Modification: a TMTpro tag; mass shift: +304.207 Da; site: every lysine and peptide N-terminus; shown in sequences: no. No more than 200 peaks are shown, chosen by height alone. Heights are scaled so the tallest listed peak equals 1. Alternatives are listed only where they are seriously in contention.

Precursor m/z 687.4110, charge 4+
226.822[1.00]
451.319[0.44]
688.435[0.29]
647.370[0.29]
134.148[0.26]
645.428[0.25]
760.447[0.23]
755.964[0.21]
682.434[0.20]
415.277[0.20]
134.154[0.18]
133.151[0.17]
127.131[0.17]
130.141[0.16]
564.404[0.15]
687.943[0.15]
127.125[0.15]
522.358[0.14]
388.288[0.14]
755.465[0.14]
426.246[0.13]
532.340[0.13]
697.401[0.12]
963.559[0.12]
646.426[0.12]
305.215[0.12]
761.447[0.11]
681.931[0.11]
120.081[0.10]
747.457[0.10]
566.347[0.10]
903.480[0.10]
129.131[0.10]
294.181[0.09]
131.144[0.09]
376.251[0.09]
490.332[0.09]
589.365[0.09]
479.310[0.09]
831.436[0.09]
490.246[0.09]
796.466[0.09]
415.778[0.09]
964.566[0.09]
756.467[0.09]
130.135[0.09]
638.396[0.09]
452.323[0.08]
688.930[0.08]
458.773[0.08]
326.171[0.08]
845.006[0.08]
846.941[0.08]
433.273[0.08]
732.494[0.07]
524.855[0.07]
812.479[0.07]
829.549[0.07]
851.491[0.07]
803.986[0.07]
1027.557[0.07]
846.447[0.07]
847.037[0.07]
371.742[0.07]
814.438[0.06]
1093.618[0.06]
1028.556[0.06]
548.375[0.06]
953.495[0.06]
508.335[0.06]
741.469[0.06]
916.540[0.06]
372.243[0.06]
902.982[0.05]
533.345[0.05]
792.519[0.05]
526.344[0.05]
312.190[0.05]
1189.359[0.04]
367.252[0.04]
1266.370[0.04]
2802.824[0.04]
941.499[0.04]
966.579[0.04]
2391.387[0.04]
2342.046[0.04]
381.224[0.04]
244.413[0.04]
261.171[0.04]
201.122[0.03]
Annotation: 120.081 is imm(F), 127.125 is reporter, 127.131 is reporter, 129.131 is reporter, 130.135 is reporter, 130.141 is reporter, 131.144 is reporter, 133.151 is reporter, 134.148 is reporter, 134.154 is reporter, 305.215 is whole tag, 426.246 is y4-CH4SO, 433.273 is b1, 490.246 is y4, 532.340 is b2, 533.345 is b2 13C, 638.396 is y6-CH4SO, 647.370 is b3, 681.931 is b7²⁺, 755.465 is b8²⁺, 755.964 is b8²⁺ 13C, 756.467 is b8²⁺ 13C2, 760.447 is b4, 761.447 is b4 13C, 803.986 is b9²⁺, 831.436 is y7, 963.559 is y9-CH4SO, 964.566 is y9-CH4SO 13C, 1027.557 is y9, 1028.556 is y9 13C
Rank 1: QVDILGKFPLPVEVIPM[Oxidation]AR (near certain, 99%)
PTMs: oxidation on M17; Matched intensity: 37%; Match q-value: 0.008; Measured neutral mass: 2745.615 Da

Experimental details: Enzyme used for proteolysis: trypsin. Data acquired on Orbitrap Fusion Lumos.